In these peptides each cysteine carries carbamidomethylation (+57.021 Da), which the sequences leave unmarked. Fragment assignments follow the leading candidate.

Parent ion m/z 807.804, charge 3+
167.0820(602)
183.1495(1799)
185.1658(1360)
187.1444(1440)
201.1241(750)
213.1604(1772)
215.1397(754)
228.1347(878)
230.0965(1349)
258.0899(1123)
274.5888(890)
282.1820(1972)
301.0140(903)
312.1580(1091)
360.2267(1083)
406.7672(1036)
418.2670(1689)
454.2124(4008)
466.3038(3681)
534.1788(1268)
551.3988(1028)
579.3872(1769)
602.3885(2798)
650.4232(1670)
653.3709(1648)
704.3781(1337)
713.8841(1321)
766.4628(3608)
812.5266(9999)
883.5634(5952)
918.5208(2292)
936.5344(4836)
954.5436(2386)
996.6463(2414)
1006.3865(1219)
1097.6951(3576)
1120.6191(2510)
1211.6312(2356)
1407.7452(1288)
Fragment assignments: 185.1658 a2 | 187.1444 int. IT-CO | 201.1241 y4-NH3 2+ | 213.1604 b2 | 215.1397 int. IT | 230.0965 int. PC-CO | 258.0899 int. PC | 282.1820 int. LAP | 360.2267 b3 | 406.7672 y8 2+ | 418.2670 y4 | 466.3038 int. PIALA | 579.3872 int. PIALAL | 602.3885 y6 | 704.3781 b13-H2O 2+ | 766.4628 b7 | 812.5266 y8 | 883.5634 y9 | 936.5344 b9-H2O | 954.5436 b9 | 996.6463 y10 | 1097.6951 y11 | 1211.6312 b11 | 1407.7452 b13-H2O
Proposed sequence: VLFVHGISTPCITLAPIALALSK (confident)
Share of listed intensity explained: 72%
Bonds covered: 11 of 22
Protein match: Uncharacterized protein (FUG_LOCUS477340, A0A4E9EJQ4)
Location: 973-995
Observed mass: 2420.390 Da

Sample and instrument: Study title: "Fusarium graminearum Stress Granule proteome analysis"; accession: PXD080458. Species sampled: Fusarium graminearum. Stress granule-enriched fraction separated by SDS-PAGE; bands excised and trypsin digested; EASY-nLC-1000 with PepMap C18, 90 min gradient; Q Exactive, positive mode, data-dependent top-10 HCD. Sample conditions: extract: stress granule-enriched fraction. The protease here was trypsin. MS instrument: Q Exactive.